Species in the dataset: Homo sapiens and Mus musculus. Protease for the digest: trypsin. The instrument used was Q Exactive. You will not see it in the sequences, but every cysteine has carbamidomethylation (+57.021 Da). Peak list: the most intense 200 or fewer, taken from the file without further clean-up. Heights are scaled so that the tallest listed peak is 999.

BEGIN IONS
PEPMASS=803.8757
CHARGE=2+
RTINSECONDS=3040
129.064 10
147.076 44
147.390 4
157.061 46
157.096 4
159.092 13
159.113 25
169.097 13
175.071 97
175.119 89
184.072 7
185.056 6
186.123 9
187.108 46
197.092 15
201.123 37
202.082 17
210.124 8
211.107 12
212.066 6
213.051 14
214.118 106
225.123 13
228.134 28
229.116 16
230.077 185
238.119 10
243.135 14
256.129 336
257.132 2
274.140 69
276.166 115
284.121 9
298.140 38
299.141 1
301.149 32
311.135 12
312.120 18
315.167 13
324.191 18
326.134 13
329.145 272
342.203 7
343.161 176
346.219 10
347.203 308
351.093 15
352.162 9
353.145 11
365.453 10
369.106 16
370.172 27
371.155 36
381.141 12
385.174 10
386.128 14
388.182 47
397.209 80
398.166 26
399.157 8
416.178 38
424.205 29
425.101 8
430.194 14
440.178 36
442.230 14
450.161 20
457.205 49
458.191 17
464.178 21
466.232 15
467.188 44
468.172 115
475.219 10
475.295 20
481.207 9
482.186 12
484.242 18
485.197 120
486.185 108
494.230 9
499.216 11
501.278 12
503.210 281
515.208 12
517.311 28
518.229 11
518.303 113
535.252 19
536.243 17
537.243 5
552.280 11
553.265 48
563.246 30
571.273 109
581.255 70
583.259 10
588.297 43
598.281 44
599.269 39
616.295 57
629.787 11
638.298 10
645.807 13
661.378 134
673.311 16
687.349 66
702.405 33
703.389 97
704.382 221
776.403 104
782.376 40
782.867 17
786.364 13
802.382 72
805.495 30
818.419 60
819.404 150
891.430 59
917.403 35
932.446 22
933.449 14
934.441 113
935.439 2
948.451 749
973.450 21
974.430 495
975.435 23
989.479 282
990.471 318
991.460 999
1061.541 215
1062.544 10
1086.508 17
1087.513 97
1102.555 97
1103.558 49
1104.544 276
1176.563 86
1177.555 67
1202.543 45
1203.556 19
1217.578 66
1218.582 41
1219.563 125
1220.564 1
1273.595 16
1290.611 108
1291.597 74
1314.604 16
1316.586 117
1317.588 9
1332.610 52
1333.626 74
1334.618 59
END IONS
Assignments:
| m/z | ion |
|---|---|
| 147.076 | a2 |
| 157.061 | b2-18 |
| 159.092 | immonium W |
| 159.113 | internal SV-28 |
| 169.097 | internal SV-18 |
| 175.071 | b2 |
| 175.119 | y1 |
| 186.123 | internal VN-28 |
| 187.108 | internal SV |
| 201.123 | internal DI-28 |
| 202.082 | internal ND-28 |
| 214.118 | internal VN |
| 229.116 | internal DI |
| 230.077 | internal ND |
| 256.129 | b3-18 |
| 257.132 | b3-18 iso1 |
| 274.140 | b3 |
| 276.166 | y2 |
| 301.149 | internal SVN |
| 329.145 | internal VND |
| 343.161 | internal NDI |
| 347.203 | y3 |
| 370.172 | b4-18 |
| 371.155 | b4-17 |
| 388.182 | b4 |
| 416.178 | internal SVND |
| 442.230 | internal VNDI |
| 485.197 | b5-18 |
| 486.185 | b5-17 |
| 501.278 | y4-17 |
| 503.210 | b5 |
| 518.303 | y4 |
| 588.297 | a6 |
| 598.281 | b6-18 |
| 599.269 | b6-17 |
| 616.295 | b6 |
| 673.311 | b7 |
| 704.382 | y5 |
| 819.404 | y6 |
| 917.403 | y7-17 |
| 934.441 | y7 |
| 935.439 | y7 iso1 |
| 973.450 | y8-18 |
| 974.430 | y8-17 |
| 975.435 | y8-17 iso1 |
| 991.460 | y8 |
| 1087.513 | y9-17 |
| 1104.544 | y9 |
| 1202.543 | y10-17 |
| 1203.556 | y10-17 iso1 |
| 1219.563 | y10 |
| 1220.564 | y10 iso1 |
| 1316.586 | y11-17 |
| 1317.588 | y11-17 iso1 |
Call: SSVNDIGDDWK[+43.0058]ATR
Estimated probability: 0.90
Molecular formula: C66H103N21O26; Calculated mass: 1605.7383 Da; Mass error: -0.9 ppm; Share of listed intensity explained: 56%; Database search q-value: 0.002